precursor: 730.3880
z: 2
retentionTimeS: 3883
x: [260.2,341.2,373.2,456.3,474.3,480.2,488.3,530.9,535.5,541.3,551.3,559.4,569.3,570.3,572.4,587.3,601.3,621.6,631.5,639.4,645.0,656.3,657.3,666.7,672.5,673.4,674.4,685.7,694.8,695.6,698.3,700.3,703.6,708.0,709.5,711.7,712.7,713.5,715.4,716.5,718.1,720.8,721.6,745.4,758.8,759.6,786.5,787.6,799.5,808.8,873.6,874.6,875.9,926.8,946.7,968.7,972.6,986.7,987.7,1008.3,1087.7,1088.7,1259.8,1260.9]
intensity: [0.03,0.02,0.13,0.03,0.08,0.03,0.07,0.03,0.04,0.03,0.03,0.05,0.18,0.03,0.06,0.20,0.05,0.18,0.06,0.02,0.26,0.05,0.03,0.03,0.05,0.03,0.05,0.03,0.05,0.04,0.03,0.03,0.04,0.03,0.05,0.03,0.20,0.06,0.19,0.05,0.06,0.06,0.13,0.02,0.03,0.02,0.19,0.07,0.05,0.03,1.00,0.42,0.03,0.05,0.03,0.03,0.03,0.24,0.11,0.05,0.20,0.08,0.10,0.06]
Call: AEGDTISANLDLLK
Conf.: confident, 99%
Modifications: none; Precursor mass error: +3.3 ppm; Intensity explained: 69%; Bonds covered: 8 of 13; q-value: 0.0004; Measured neutral mass: 1458.761 Da
Fragment ions: 260.2 = y2, 488.3 = y4, 715.4 = y6, 786.5 = y7, 873.6 = y8, 986.7 = y9, 1087.7 = y10, 1259.8 = y12, 373.2 = b4, 474.3 = b5, 587.3 = b6, 674.4 = b7, 745.4 = b8, 972.6 = b10, 968.7 = y9-H2O, 621.6 = y12-H2O²⁺, 456.3 = b5-H2O, 569.3 = b6-H2O, 656.3 = b7-H2O, 559.4 = a6, 721.6 = precursor-H2O²⁺, 716.5 = y6 iso1, 787.6 = y7 iso1, 874.6 = y8 iso1, 987.7 = y9 iso1, 1088.7 = y10 iso1, 1260.9 = y12 iso1

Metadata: Derived from Clostridioides difficile 050-P50-2011. Cells lysed by sonication in urea/thiourea/CHAPS buffer, acetone precipitation, SDS-PAGE with lanes cut into 10 slices, in-gel trypsin digestion; nanoLC (self-packed C18, 80 min acetic acid/acetonitrile gradient) on an Orbitrap Elite. The sample: material: cells (cytoplasmic proteome); genotype: wild type; treatment: high iron; dose: 15 µM iron; time: exponential growth phase; medium: Clostridium difficile minimal medium (CDMM). Peptides were generated by digestion with trypsin. Which instrument and fragmentation? LTQ Orbitrap Elite and CID. Fragments were measured at unit resolution, so match them within 0.5 m/z.